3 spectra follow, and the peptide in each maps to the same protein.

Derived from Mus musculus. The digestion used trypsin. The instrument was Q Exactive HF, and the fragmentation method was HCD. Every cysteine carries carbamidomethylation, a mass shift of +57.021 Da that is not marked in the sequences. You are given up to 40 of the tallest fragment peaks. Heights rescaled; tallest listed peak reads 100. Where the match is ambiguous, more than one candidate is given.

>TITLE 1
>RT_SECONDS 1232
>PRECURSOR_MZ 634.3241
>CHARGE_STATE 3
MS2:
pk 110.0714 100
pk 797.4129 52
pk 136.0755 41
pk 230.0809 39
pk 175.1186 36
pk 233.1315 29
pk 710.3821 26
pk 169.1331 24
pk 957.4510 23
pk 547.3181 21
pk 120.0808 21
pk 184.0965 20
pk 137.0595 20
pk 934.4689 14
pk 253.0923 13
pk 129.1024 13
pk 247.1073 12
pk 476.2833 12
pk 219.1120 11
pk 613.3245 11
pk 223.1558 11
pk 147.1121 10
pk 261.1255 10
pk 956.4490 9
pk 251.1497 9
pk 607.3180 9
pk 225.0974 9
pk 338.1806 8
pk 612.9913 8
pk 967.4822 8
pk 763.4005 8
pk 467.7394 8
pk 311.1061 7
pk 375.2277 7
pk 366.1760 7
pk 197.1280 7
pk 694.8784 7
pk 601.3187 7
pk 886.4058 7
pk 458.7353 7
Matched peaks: y1 (175.1186), y4 (476.2833), y5 (547.3181), y6 (710.3821), y7 (797.4129), y8 (934.4689), y8^2 (467.7394), y11^2 (694.8784), y12^2 (763.4005), b2 (261.1255), b7 (967.4822), y8-H2O^2 (458.7353), b2-CH4SO (197.1280), a2 (233.1315), parent-CH4SO^3 (612.9913), internal HL-CO (223.1558), internal HS (225.0974), internal HL (251.1497), internal DH (253.0923), internal LHS (338.1806), internal LDH (366.1760), imm. H (110.0714), imm. Y (136.0755), parent-CH4SO^3 isotope (613.3245)
Sequence: M[Oxidation]LDHLK[Succinyl]LHSYATSIR (0.90)

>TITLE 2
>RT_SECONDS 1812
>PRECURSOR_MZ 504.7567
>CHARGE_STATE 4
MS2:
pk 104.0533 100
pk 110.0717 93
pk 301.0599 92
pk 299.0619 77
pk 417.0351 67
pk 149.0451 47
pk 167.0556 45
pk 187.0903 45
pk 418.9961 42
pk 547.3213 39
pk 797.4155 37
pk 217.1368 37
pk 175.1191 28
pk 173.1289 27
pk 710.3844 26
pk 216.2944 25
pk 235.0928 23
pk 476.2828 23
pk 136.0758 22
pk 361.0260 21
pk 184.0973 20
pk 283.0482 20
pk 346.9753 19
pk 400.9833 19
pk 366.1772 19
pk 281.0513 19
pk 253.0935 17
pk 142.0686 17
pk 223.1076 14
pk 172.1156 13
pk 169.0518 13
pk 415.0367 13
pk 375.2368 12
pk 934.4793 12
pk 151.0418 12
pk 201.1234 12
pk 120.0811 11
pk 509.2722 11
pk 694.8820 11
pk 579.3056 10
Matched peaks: y1 (175.1191), y3 (375.2368), y4 (476.2828), y5 (547.3213), y6 (710.3844), y7 (797.4155), y8 (934.4793), y11^2 (694.8820), y12^3 (509.2722), a2 (235.0928), internal LDH (366.1772), imm. M (104.0533), imm. H (110.0717), imm. Y (136.0758)
Sequence: MMLDHLK[Succinyl]LHSYATSIR (0.90)

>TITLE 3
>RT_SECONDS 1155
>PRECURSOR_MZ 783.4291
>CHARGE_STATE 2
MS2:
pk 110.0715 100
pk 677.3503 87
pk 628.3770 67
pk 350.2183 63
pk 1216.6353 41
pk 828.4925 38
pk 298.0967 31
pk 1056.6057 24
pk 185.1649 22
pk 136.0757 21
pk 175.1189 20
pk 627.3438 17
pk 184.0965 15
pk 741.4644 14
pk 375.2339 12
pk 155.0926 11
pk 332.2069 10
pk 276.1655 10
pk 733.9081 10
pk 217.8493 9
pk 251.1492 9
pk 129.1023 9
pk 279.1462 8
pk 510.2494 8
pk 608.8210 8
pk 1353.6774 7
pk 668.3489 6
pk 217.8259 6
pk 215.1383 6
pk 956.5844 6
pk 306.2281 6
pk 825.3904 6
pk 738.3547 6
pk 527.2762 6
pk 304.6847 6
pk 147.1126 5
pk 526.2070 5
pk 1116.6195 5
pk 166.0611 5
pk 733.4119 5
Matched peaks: y1 (175.1189), y2 (276.1655), y3 (375.2339), y6 (628.3770), y7 (741.4644), y8 (828.4925), y9 (1056.6057), y10 (1216.6353), y10^2 (608.8210), y11^2 (677.3503), b3 (350.2183), b4 (510.2494), b5 (738.3547), b6 (825.3904), y11-H2O^2 (668.3489), b3-H2O (332.2069), a2 (185.1649), internal IH (251.1492), internal HC (298.0967), internal HCK[Succinyl] (526.2070), imm. H (110.0715)
Sequence: VIHCK[Succinyl]SLPGVVTR (0.90)

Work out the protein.
Isocitrate dehydrogenase [NAD] subunit gamma 1, mitochondrial (Idh3g, P70404).

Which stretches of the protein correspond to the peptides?
VIHCKSLPGVVTR (145-157), MMLDHLKLHSYATSIR (334-349), MLDHLKLHSYATSIR (335-349).

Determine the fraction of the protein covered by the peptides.
7% of the sequence (29 out of 393 residues).